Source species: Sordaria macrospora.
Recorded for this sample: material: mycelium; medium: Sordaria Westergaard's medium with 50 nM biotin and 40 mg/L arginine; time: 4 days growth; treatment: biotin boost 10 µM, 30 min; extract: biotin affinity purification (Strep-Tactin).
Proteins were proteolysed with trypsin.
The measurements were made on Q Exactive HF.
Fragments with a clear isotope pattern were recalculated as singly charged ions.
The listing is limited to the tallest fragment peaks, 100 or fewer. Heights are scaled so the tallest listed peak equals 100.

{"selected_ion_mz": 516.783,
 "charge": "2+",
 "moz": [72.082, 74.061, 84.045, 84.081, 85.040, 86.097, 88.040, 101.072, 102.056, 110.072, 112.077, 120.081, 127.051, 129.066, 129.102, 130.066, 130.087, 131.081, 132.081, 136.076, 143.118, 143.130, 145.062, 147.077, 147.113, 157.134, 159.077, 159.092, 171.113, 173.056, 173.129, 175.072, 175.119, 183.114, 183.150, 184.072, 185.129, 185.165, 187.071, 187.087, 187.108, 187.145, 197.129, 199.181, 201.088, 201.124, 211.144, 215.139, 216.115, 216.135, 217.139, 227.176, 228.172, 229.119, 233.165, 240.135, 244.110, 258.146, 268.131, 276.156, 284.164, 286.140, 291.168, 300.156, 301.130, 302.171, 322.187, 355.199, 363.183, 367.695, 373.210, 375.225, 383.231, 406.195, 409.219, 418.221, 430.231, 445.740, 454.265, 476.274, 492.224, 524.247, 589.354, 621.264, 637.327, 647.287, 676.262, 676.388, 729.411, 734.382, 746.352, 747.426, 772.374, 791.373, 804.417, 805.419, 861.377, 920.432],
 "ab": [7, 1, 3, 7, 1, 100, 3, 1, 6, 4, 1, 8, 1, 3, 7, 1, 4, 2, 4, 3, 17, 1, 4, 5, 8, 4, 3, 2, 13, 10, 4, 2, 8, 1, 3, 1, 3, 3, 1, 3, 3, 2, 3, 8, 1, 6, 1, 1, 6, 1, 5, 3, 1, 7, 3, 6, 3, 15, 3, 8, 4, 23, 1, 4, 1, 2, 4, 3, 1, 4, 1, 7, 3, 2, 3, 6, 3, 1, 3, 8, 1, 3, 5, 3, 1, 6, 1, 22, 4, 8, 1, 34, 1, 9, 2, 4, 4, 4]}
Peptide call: DGLASLTVEK, probability 99%
PTMs: none
Chemical formula: C44H77N11O17
Monoisotopic mass: 1031.5499 Da
Share of listed intensity explained: 65%
Backbone bonds with an ion: 8 of 9
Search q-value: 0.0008
From protein: Uncharacterized protein (SMACR_03939, A0A8S9A350)
Protein positions: 241-250
Organism: Sordaria macrospora
Observed mass: 1031.551 Da
Peak annotations:
ion	m/z
y1+	147.113
y2+	276.156
y3+	375.225
y4+	476.274
y5+	589.354
y6+	676.388
y7+	747.426
b2+	173.056
b3+	286.140
y1-H2O+	129.102
y1-NH3+	130.087
y7-H2O+	729.411
b3-H2O+	268.131
a1+	88.040
a2+	145.062
a3+	258.146
int AS-CO	131.081
int GL-CO	143.118
int LA-CO	157.134
int AS	159.077
int GL	171.113
int SL-CO	173.129
int SL-H2O	183.114
int LA	185.129
int LT-CO	187.145
int LT-H2O	197.129
int SL	201.124
int LT	215.139
int VE	229.119
int SLT	302.171
int ASLT	373.210
imm V	72.082
imm T	74.061
imm E-H2O	84.045
imm K-NH3	84.081
imm L/I	86.097
imm E	102.056